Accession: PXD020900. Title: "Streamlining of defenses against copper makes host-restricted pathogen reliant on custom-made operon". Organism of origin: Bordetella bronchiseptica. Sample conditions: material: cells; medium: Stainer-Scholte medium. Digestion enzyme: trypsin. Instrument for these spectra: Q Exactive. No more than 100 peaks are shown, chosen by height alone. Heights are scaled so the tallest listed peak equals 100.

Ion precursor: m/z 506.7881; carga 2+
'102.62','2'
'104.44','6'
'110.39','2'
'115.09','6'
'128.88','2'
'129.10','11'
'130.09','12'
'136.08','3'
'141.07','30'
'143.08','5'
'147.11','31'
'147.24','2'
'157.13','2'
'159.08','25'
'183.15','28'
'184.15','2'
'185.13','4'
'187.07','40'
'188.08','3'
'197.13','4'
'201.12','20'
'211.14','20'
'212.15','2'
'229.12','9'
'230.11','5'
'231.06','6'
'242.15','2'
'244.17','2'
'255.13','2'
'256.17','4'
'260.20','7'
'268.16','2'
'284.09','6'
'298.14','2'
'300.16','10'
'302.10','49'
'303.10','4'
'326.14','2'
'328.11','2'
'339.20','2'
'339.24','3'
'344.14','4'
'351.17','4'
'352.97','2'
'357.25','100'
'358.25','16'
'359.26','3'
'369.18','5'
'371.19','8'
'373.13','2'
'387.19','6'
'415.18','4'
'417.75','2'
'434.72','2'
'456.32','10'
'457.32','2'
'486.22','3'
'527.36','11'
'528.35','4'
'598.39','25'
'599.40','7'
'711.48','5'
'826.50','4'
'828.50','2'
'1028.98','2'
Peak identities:
147.11	y1 +K
260.20	y2 +I
357.25	y3 +P
456.32	y4 +V
527.36	y5 +A
598.39	y6 +A
711.48	y7 +L
826.50	y8 +D
187.07	b2 +AD
302.10	b3 +D
415.18	b4 +L
486.22	b5 +A
129.10	y1-H2O
130.09	y1-NH3
339.24	y3-H2O
284.09	b3-H2O
159.08	a2
387.19	a4
115.09	int. AA-CO
143.08	int. AA
157.13	int. LA-CO
183.15	int. PI-CO
185.13	int. LA
197.13	int. VP
201.12	int. DL-CO
211.14	int. PI
229.12	int. DL
231.06	int. DD
242.15	int. AAV
256.17	int. LAA
268.16	int. AVP
300.16	int. DLA
339.20	int. AAVP
344.14	int. DDL
371.19	int. DLAA
184.15	int. PI-CO iso1
188.08	b2 iso1
212.15	int. PI iso1
303.10	b3 iso1
358.25	y3 iso1
359.26	y3 iso2
457.32	y4 iso1
599.40	y6 iso1
Shortlist:
  ADDLAAVPIK	secure
Elemental formula: C45H77N11O15 | Precursor error: +1.6 ppm | Share of listed intensity explained: 86% | Backbone bonds with an ion: 8 of 9 | Protein: Beta-ketoadipyl-CoA thiolase (pcaF, A0ABR4RCN1) | Position in protein: 27-36 | Organism: Bordetella bronchiseptica | Measured neutral mass: 1011.562 Da